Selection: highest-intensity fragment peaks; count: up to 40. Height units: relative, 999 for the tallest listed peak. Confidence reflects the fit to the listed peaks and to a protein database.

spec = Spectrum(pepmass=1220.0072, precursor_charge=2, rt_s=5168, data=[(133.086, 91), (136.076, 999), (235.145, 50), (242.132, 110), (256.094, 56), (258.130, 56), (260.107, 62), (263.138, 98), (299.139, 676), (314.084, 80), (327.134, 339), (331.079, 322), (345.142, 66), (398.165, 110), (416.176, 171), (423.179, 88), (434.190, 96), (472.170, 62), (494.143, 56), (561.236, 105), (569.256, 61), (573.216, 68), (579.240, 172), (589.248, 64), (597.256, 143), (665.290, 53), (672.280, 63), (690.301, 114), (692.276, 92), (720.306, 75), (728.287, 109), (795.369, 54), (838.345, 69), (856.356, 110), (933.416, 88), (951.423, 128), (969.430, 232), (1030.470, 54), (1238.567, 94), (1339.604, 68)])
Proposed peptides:
* SSSTAYMQLSSLTSEDSAVYYC[Methylthio] (prob. 90%)
Molecular formula: C102H155N23O40S3
Matched intensity: 74%
Neutral mass: 2438.000 Da
Residues whose order the peaks leave open: S1-A5, S10-V19, Y21-C22
Explained peaks: 331.079 -> y2, 494.143 -> y3, 434.190 -> b5, 597.256 -> b6, 728.287 -> b7, 856.356 -> b8, 969.430 -> b9, 345.142 -> b4-H2O, 416.176 -> b5-H2O, 579.240 -> b6-H2O, 838.345 -> b8-H2O, 951.423 -> b9-H2O, 1238.567 -> b12-H2O, 1339.604 -> b13-H2O, 569.256 -> a6, 235.145 -> internal VY-CO, 260.107 -> internal MQ, 263.138 -> internal VY, 299.139 -> internal YY-CO, 327.134 -> internal YY, 136.076 -> Y immonium

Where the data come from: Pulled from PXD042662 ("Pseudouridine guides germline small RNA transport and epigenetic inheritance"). Species: Arabidopsis thaliana. Experimental condition: extract: anti-GFP immunoprecipitation. Enzyme used for proteolysis: trypsin. For these measurements the instrument was Orbitrap Exploris 480.